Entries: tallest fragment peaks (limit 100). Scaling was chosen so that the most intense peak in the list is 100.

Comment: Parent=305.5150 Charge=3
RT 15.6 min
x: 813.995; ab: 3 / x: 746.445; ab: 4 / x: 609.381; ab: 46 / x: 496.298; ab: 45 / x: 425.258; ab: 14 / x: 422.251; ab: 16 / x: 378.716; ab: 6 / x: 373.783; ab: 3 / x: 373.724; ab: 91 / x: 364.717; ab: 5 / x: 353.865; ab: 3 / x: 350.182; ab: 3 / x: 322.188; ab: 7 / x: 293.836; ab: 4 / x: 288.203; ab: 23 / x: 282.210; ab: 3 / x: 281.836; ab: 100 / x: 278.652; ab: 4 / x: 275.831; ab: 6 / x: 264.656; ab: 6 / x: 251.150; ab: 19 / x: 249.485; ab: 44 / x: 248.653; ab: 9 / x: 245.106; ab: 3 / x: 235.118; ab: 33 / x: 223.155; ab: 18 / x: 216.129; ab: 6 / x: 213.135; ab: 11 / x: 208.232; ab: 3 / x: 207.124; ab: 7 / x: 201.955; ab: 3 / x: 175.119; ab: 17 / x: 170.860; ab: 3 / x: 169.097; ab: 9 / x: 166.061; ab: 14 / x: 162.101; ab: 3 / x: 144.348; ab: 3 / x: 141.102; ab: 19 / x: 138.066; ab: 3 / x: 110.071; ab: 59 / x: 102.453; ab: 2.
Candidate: APHLAHLR (prob. 0.99)
Share of listed intensity explained: 87%
Bond coverage: 7 of 7
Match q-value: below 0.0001
Observed mass: 913.523 Da
Residues whose order the peaks leave open: none
Interpreted peaks: 110.071 = immonium H, 141.102 = a2, 169.097 = b2, 175.119 = y1, 207.124 = internal PH-CO, 213.135 = y3²⁺, 223.155 = internal HL-CO, 235.118 = internal PH, 248.653 = y4²⁺, 249.485 = y6³⁺, 251.150 = internal HL, 281.836 = y7³⁺, 288.203 = y2, 322.188 = internal HLA, 373.724 = y6²⁺, 422.251 = y7²⁺, 425.258 = y3, 496.298 = y4, 609.381 = y5, 746.445 = y6

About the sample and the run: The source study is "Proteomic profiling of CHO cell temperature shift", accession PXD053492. Sample source (organism): Cricetulus griseus. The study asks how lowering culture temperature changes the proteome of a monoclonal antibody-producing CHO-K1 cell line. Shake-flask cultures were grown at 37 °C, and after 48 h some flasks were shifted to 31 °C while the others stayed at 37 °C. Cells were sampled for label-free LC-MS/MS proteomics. The sample: strain: CHO-K1 (monoclonal antibody producing); material: cells; medium: SFM-II; treatment: 37 °C (no shift). Digestion protease: trypsin. Acquisition: HCD on Orbitrap Eclipse.